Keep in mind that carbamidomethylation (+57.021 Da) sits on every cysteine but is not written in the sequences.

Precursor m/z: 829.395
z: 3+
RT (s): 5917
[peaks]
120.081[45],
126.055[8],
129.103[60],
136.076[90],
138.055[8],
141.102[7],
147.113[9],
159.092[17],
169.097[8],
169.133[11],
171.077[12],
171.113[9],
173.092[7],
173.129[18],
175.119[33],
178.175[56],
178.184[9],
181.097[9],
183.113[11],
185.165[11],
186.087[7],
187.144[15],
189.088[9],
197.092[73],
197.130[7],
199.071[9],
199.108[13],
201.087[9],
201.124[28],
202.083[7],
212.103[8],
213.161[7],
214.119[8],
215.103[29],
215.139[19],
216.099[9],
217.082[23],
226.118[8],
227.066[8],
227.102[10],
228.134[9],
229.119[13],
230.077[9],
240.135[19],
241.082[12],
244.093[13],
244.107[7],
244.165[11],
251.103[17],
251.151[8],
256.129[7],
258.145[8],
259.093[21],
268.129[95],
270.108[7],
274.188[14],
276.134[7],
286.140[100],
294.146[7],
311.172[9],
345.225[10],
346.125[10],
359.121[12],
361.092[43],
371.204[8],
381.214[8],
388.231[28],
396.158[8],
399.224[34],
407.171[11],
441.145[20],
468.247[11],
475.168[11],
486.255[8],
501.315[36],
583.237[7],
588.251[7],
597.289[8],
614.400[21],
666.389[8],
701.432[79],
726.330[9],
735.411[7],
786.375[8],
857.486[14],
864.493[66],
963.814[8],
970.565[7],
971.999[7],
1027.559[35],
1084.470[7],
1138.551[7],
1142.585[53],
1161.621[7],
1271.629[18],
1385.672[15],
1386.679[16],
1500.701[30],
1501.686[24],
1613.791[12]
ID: [Acetyl]-ATALSEEELDNEDYYSLLNVR (0.99)
Molecular formula: C107H164N26O42
Calculated mass: 2485.1496 Da
Explained intensity: 64%
Cleavages seen: 17 of 20
Residues whose order the peaks leave open: A1-T2
Labelled peaks: 175.119 (y1), 274.188 (y2), 388.231 (y3), 501.315 (y4), 614.400 (y5), 701.432 (y6), 864.493 (y7), 1027.559 (y8), 1142.585 (y9), 1271.629 (y10), 1385.672 (y11), 1500.701 (y12), 1613.791 (y13), 215.103 (b2), 286.140 (b3), 399.224 (b4), 486.255 (b5), 371.204 (y3-NH3), 197.092 (b2-H2O), 268.129 (b3-H2O), 381.214 (b4-H2O), 468.247 (b5-H2O), 597.289 (b6-H2O), 726.330 (b7-H2O), 258.145 (a3), 173.092 (TA internal), 173.129 (LS-CO internal), 183.113 (LS-H2O internal), 189.088 (SE-CO internal), 199.071 (SE-H2O internal), 201.124 (LS internal), 202.083 (DN-CO internal), 214.119 (NV internal), 216.099 (NE-CO internal), 217.082 (SE internal), 228.134 (LN internal), 229.119 (LD internal), 230.077 (DN internal), 241.082 (EE-H2O internal), 244.093 (NE internal), 251.103 (YS internal), 259.093 (EE internal), 346.125 (SEE internal), 359.121 (DNE internal), 475.168 (SEEE internal), 136.076 (Y immonium), 1386.679 (y11 13C)

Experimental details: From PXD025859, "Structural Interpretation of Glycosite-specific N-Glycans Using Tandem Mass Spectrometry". Digest: trypsin. Instrument: Orbitrap Fusion Lumos; fragmentation: HCD.